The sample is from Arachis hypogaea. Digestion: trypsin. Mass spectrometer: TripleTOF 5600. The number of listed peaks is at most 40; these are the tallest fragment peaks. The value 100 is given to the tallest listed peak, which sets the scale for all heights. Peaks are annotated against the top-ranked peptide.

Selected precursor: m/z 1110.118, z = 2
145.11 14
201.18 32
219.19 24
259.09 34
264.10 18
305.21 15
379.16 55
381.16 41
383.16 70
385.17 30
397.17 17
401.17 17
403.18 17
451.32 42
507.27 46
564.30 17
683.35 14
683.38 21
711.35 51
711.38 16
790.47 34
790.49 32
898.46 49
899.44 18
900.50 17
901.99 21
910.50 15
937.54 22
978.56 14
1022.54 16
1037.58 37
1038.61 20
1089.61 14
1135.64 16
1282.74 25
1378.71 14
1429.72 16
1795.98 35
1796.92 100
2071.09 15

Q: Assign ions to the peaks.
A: 711.35: b4; 507.27: b2; 451.32: y1; 790.47: y5; 937.54: y6; 564.30: b3; 1135.64: b8; 1022.54: b7; 305.21: cleaved tag

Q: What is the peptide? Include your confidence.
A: [iTRAQ8plex]-SDGFPTLLFFPAGNK[iTRAQ8plex] 99%

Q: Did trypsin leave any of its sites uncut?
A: It has none.

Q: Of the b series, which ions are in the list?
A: b2, b3, b4, b7 and b8.

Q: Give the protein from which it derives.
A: Protein disulfide-isomerase (Ahy_B08g094091, A0A444Y833), residues 505 to 519 (other genes whose proteins hold it: 1).

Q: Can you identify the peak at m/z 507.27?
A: m/z 507.27, ion b2, the first 2 residues (SD), charge 1+.